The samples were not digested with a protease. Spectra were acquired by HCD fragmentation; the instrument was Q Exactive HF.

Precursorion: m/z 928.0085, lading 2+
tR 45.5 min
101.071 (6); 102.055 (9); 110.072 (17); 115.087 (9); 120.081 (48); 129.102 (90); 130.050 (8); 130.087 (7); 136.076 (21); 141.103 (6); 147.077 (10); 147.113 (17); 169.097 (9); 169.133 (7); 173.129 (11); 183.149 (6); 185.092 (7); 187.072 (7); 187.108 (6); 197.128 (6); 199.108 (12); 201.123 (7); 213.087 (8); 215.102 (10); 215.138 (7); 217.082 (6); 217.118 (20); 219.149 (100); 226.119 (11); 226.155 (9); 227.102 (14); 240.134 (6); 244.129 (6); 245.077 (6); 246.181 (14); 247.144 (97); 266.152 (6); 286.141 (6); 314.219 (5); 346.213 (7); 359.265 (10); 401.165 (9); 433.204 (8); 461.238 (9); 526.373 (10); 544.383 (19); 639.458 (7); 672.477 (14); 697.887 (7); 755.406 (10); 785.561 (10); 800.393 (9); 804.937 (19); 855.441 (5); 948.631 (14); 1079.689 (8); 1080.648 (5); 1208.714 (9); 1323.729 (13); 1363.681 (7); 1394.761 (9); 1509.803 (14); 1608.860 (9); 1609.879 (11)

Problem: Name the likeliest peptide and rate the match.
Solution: FVVDADEMYLKGKLVK, probability 99%

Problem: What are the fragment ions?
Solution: 102.06 = immonium E, 120.08 = immonium F, 129.10 = y(1)-H2O, 130.09 = y(1)-NH3, 136.08 = immonium Y, 147.11 = y(1), 187.07 = int(DA), 187.11 = int(VD-CO), 215.10 = int(VD), 217.08 = int(DE-CO), 219.15 = a(2), 245.08 = int(DE), 246.18 = y(2), 247.14 = b(2), 286.14 = int(VDA), 314.22 = int(KGK), 346.21 = b(3), 359.27 = y(3), 401.17 = int(VDAD), 461.24 = b(4), 544.38 = y(5), 672.48 = y(6), 697.89 = y(12)²⁺, 755.41 = y(13)²⁺, 785.56 = y(7), 804.94 = y(14)²⁺, 948.63 = y(8), 1208.71 = y(10), 1323.73 = y(11), 1394.76 = y(12), 1509.80 = y(13), 1608.86 = y(14)